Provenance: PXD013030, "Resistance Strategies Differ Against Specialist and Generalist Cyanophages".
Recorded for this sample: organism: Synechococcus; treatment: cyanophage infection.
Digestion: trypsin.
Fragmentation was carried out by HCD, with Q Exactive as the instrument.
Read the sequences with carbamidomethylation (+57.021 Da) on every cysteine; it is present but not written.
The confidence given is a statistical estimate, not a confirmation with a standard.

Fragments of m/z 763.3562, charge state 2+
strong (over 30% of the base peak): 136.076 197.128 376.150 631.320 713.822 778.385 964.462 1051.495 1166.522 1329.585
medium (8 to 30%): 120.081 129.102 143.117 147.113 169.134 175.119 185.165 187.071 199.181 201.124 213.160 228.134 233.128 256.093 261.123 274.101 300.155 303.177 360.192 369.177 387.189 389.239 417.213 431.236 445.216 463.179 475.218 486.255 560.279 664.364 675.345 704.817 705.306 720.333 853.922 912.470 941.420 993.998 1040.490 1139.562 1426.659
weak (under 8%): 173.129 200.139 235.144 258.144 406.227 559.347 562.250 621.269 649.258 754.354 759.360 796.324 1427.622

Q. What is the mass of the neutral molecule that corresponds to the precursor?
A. First m/z − 1.00728, then × 2: 1524.698 Da.

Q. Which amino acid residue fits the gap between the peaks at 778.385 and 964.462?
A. Spacing 186.077 -> tryptophan (W), residue mass 186.079.

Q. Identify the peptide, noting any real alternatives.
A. VPYDSWFAEQQR
Confidence: confident
Also possible: none in contention

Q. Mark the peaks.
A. 713.822: y11 2+, 778.385: y6, 136.076: imm(Y), 1329.585: y10, 1166.522: y9, 631.320: y5, 376.150: internal PYD, 1051.495: y8, 197.128: b2, 964.462: y7, 175.119: y1, 233.128: internal PY-CO, 169.134: a2, 120.081: imm(F), 560.279: y4, 431.236: y3, 261.123: internal PY, 463.179: internal PYDS, 475.218: b4, 705.306: y11-NH3 2+, 303.177: y2, 704.817: y11-H2O 2+, 360.192: b3, 754.354: precursor-H2O 2+, 649.258: internal PYDSW, 562.250: b5

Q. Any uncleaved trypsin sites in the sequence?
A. Count: 0.

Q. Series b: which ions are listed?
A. b2, b3, b4 and b5.

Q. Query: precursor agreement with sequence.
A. The calculated m/z comes out at 763.3571, for an error of -1.2 ppm.